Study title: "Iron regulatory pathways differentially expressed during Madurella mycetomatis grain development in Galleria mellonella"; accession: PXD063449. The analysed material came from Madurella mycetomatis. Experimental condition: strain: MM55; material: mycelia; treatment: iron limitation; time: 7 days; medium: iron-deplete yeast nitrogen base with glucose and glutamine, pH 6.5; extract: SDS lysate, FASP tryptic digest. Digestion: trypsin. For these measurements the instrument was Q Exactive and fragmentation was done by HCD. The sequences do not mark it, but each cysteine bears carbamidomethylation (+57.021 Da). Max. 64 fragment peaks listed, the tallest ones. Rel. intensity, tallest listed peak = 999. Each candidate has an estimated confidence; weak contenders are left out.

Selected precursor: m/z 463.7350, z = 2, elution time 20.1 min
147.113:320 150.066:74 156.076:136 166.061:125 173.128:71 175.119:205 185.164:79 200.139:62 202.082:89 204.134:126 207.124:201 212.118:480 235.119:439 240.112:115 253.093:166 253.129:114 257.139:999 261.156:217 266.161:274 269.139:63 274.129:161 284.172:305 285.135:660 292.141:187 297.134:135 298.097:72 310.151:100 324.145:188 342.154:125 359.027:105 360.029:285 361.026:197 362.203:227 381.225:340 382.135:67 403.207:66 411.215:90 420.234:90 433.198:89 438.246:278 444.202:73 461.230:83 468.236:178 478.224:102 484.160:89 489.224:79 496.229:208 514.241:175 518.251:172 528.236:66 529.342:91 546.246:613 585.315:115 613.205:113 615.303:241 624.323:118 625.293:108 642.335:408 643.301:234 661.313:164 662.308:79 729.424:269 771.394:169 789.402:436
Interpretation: HFGFGPHK
Confidence in the match: 0.99
Modified residues: none
Formula: C45H59N13O9
Monoisotopic mass: 925.4559 Da
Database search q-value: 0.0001
From protein: Large ribosomal subunit protein uL15/eL18 domain-containing protein (MMYC01_210190, A0A175VPD6)
Residues: 150-157
Protein's organism: Madurella mycetomatis
Neutral mass: 925.455 Da
Order taken from the database: none
Ion assignments: [(147.113, "y1"), (284.172, "y2"), (381.225, "y3"), (438.246, "y4"), (585.315, "y5"), (642.335, "y6"), (789.402, "y7"), (285.135, "b2"), (342.154, "b3"), (489.224, "b4"), (546.246, "b5"), (643.301, "b6"), (266.161, "y2-H2O"), (420.234, "y4-H2O"), (324.145, "b3-H2O"), (528.236, "b5-H2O"), (625.293, "b6-H2O"), (257.139, "a2"), (461.230, "a4"), (518.251, "a5"), (615.303, "a6"), (207.124, "int. PH-CO"), (235.119, "int. PH"), (292.141, "int. GPH")]